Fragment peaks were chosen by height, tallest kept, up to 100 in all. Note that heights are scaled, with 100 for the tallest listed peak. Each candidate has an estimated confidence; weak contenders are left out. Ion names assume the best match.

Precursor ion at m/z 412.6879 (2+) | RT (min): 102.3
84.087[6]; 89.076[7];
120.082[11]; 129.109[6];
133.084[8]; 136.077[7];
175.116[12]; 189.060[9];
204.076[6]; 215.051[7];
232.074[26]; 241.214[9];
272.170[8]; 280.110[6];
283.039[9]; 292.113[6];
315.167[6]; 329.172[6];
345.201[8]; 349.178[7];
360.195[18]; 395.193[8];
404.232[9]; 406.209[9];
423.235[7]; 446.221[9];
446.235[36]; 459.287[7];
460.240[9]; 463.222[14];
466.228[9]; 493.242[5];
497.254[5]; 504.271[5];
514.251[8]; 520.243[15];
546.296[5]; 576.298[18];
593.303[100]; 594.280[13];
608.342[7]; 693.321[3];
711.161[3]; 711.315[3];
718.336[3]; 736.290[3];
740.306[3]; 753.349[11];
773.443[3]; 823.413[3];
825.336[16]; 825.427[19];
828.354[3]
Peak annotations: 175.116 y1; 272.170 y2; 446.235 y4; 593.303 y5; 232.074 b2; 120.082 Imm-F
Potential peptides:
#1 AC(+57.02)FSSPR - 0.98
Modifications: carbamidomethylation on C2; Elemental formula: C34H53N11O11S; Precursor error: -4.2 ppm; Share of listed intensity explained: 34%; Bond coverage: 4 of 6; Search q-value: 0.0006; Taxon: Helicobacter pylori; Precursor neutral mass: 823.361 Da; Residues whose order the peaks leave open: A1-C2

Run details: Recorded for this sample: organism: Helicobacter pylori. Protease: trypsin.